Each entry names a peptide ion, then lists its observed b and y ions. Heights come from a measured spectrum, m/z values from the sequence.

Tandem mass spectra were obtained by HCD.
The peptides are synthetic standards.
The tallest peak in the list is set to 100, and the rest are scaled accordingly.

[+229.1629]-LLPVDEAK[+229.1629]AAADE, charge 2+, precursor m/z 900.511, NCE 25
[
456.338:100 = b_2
343.254:51 = b_1
1344.684:49 = y_11
767.486:29 = b_5
1033.536:22 = y_8
733.953:11 = b_10 2+
1457.769:11 = y_12
662.916:9 = b_8 2+
698.434:9 = b_9 2+
729.388:8 = y_12 2+
672.846:7 = y_11 2+
904.494:7 = y_7
652.460:6 = b_4
1148.563:6 = y_9
833.457:5 = y_6
826.985:4 = b_12 2+
]

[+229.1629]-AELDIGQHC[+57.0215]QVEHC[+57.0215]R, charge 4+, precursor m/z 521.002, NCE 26
[
658.361:100 = b_4
475.215:82 = y_11 3+
655.777:73 = y_10 2+
563.237:28 = y_8 2+
430.250:16 = b_2
712.320:16 = y_11 2+
472.209:15 = y_3
437.521:14 = y_10 3+
691.340:14 = b_10 2+
543.334:13 = b_3
601.251:13 = y_4
769.833:11 = y_12 2+
494.708:8 = y_7 2+
375.827:6 = y_8 3+
627.267:6 = y_9 2+
740.874:6 = b_11 2+
771.445:6 = b_5
236.608:5 = y_3 2+
805.396:5 = b_12 2+
335.150:4 = y_2
700.320:4 = y_5
513.558:3 = y_12 3+
828.466:3 = b_6
956.525:3 = b_7
988.409:3 = y_7
175.119:2 = y_1
301.207:2 = b_1
547.296:2 = b_8 2+
582.953:2 = b_13 3+
301.129:1 = y_4 2+
418.514:1 = y_9 3+
551.252:1 = y_13 3+
]

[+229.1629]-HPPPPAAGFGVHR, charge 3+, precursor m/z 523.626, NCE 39
[
367.229:100 = b_1
911.485:37 = y_9
232.645:26 = b_2 2+
464.282:23 = b_2
281.171:20 = b_3 2+
743.395:16 = y_7
175.119:14 = y_1
672.358:14 = y_6
1008.537:14 = y_10
504.772:13 = y_10 2+
814.432:13 = y_8
468.268:8 = y_4
329.697:6 = b_4 2+
413.742:6 = b_6 2+
456.246:6 = y_9 2+
312.178:4 = y_2
553.299:4 = y_11 2+
615.336:4 = y_5
184.118:3 = b_1 2+
308.172:2 = y_5 2+
1105.590:2 = y_11
378.224:1 = b_5 2+
411.246:1 = y_3
477.772:1 = b_8 2+
601.825:1 = y_12 2+
]

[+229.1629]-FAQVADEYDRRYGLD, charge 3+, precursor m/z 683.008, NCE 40
[
576.334:100 = b_3
390.212:66 = y_6 2+
593.778:52 = y_9 2+
448.276:46 = b_2
861.467:35 = b_6
377.239:34 = b_1
675.403:32 = b_4
529.257:17 = y_8 2+
134.045:10 = y_1
623.315:9 = y_5
746.440:8 = b_5
779.416:8 = y_6
835.892:7 = y_14 2+
247.129:5 = y_2
990.509:5 = b_7
1268.600:5 = b_9
447.725:3 = y_7 2+
686.810:3 = y_11 2+
736.344:3 = y_12 2+
304.150:2 = y_3
467.214:2 = y_4
]

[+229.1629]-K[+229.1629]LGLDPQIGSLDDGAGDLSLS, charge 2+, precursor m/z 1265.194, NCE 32
[
985.645:100 = b_5
1056.073:28 = b_17 2+
906.019:23 = b_13 2+
848.506:14 = b_12 2+
587.428:11 = b_1
970.049:10 = b_15 2+
1112.615:10 = b_18 2+
734.450:8 = b_10 2+
870.618:8 = b_4
934.530:8 = b_14 2+
1156.131:8 = b_19 2+
1210.756:8 = b_7
1323.840:8 = b_8
700.512:7 = b_2
1544.744:5 = y_16
790.992:4 = b_11 2+
998.559:4 = b_16 2+
757.534:3 = b_3
719.357:2 = y_8
1212.673:2 = b_20 2+
1380.861:2 = b_9
1467.894:2 = b_10
219.134:1 = y_2
1206.548:1 = y_13
1580.978:1 = b_11
1696.005:1 = b_12
]

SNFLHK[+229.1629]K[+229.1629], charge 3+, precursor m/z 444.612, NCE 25
[
435.800:100 = y_3 2+
492.342:50 = y_4 2+
367.270:37 = y_2 2+
202.082:28 = b_2
349.151:27 = b_3
565.876:27 = y_5 2+
376.276:25 = y_1
478.779:15 = b_6 2+
599.294:5 = b_5
462.235:3 = b_4
]

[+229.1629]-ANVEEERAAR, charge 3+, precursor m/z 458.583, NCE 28
[
175.119:100 = y_1
301.672:98 = y_5 2+
415.250:47 = b_2
366.193:42 = y_6 2+
772.404:40 = b_5
514.319:36 = b_3
643.361:35 = b_4
237.151:22 = y_4 2+
600.315:22 = b_9 2+
529.277:20 = b_7 2+
317.193:16 = y_3
246.156:15 = y_2
301.207:8 = b_1
537.270:7 = y_9 2+
564.796:7 = b_8 2+
901.446:6 = b_6
430.715:5 = y_7 2+
480.249:4 = y_8 2+
]